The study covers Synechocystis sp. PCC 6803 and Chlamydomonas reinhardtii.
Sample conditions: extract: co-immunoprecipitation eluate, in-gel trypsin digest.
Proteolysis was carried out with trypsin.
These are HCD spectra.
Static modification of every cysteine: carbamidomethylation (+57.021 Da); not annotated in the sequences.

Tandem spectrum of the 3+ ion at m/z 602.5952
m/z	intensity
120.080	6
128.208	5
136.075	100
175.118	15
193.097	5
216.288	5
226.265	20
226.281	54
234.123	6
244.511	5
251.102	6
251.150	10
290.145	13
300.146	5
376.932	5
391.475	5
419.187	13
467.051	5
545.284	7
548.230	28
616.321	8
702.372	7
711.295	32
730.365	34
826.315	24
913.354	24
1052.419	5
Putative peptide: LHFFAGGYSDYEEDR, 99%
Modified residues: none | Calculated monoisotopic mass: 1804.7693 Da | Precursor mass error: -3.0 ppm | Intensity explained: 72% | Bonds covered: 11 of 14 | Protein match: ABC transporter domain-containing protein (CHLRE_07g335400v5, A8JCJ9) | Position in protein: 613-627 | Organism: Chlamydomonas reinhardtii
Matched peaks: 120.080 is imm(F); 136.075 is imm(Y); 175.118 is y1; 251.102 is int. YS; 251.150 is b2; 290.145 is y2; 419.187 is y3; 545.284 is b4; 548.230 is y4; 616.321 is b5; 702.372 is a7; 711.295 is y5; 730.365 is b7; 826.315 is y6; 913.354 is y7